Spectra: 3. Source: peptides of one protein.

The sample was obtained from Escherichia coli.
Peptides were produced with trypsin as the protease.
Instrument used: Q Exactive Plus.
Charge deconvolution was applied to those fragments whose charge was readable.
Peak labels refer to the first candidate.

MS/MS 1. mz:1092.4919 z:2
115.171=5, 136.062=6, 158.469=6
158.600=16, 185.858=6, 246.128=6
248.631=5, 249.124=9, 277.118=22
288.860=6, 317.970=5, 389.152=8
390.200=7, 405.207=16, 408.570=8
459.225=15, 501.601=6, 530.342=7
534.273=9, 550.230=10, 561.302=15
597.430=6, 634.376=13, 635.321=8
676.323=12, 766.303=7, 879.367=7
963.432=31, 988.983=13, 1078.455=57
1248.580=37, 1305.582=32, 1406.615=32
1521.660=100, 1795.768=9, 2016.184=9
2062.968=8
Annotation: a2 249.12; b2 277.12; b3 390.20; y3 405.21; int. FIC(cam)I 534.27; b4 550.23; y5 561.30; y6 676.32; y9 963.43; y10 1078.46; y13 1305.58; y15 1521.66
Match: EFIC(cam)IDTGGIDGTEDGVETR, 0.99

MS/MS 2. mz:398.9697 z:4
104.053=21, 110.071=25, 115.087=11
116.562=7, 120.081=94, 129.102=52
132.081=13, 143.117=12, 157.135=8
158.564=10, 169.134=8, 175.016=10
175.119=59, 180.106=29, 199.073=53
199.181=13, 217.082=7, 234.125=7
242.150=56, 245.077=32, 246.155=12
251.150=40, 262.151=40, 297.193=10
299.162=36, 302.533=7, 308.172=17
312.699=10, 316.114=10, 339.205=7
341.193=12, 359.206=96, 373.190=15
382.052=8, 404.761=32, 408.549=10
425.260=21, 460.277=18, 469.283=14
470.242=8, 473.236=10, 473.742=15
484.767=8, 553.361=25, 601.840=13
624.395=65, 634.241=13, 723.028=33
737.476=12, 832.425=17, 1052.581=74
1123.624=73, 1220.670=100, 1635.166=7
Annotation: Imm-M 104.05; Imm-H 110.07; y1 175.12; int. DE-CO 217.08; b3 242.15; int. DE 245.08; int. HL 251.15; y5^2 312.70; int. ADE 316.11; b4 373.19; y7^2 404.76; y3 425.26; y8-H2O^2 460.28; y8^2 469.28; b5 470.24; y4 553.36; y11-H2O^2 601.84; y5 624.40; y6 737.48; y9 1052.58; y10 1123.62; y11 1220.67
Match: AGLMPADEAIAKHLR, 0.99

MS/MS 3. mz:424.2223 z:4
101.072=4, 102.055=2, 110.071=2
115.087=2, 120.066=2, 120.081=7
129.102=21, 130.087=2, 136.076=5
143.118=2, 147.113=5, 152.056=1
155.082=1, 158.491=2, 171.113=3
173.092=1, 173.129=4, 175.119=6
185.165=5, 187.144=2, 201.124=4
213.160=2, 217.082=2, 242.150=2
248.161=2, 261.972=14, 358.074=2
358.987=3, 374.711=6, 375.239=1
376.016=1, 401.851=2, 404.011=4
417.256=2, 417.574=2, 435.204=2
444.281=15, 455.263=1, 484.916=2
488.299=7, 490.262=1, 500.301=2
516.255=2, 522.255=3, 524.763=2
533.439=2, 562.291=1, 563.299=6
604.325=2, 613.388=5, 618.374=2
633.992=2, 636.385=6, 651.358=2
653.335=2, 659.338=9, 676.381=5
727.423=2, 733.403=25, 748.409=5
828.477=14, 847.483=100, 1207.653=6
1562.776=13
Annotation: Imm-Q 101.07; Imm-E 102.06; Imm-F 120.08; Imm-Y 136.08; y1 175.12; b2 242.15; y6^2 374.71; y3 417.26; y12^3 484.92; y4 488.30; y9-NH3^2 516.26; b9^2 522.26; y9^2 524.76; y5 651.36; y11^2 653.34; y6 748.41; y13-H2O 1562.78
Match: IQFKEGENPYANKR, 0.99

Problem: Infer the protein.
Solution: GTPase Der (der, P0A6P6).

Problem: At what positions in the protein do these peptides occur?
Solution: EFICIDTGGIDGTEDGVETR (51-70), AGLMPADEAIAKHLR (93-107), IQFKEGENPYANKR (455-468).

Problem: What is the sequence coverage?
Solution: 49 of 490 residues covered (10%).